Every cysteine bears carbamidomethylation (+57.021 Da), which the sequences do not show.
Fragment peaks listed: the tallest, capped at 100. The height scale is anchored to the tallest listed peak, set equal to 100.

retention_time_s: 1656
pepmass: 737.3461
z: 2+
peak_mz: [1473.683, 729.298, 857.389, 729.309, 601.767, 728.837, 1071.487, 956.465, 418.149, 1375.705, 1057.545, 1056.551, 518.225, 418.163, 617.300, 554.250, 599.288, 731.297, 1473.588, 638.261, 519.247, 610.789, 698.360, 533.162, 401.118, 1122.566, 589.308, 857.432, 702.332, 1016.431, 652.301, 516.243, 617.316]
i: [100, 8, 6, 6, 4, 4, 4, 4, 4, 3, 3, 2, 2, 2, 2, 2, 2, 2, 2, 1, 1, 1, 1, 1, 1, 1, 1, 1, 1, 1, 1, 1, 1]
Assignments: 418.149 -> y2 +Y(+79.97)R | 729.298 -> y5 +PVD | 857.389 -> y6 +K | 956.465 -> y7 +V | 1071.487 -> y8 +D | 601.767 -> y9^2 +M | 518.225 -> b5 | 617.300 -> b6 +V | 1056.551 -> b10 | 401.118 -> y2-17 | 599.288 -> b6-18 | 728.837 -> prec-17^2 | 1473.683 -> prec | 1057.545 -> b10 iso1
Assignment: ATVMDVKPVDY(+79.97)R
P(correct): 99%
Mass error: +2.8 ppm
Explained intensity: 83%
Cleavages seen: 6 of 11
From protein: Replication protein A 70 kDa DNA-binding subunit (RPA1, P27694)
Residues: 589-600
Organism: Homo sapiens

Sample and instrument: organism=Homo sapiens. Recorded for this sample: strain: HEK293T; material: cell lysate; extract: TiO2 phosphopeptide enrichment. The protease used was trypsin.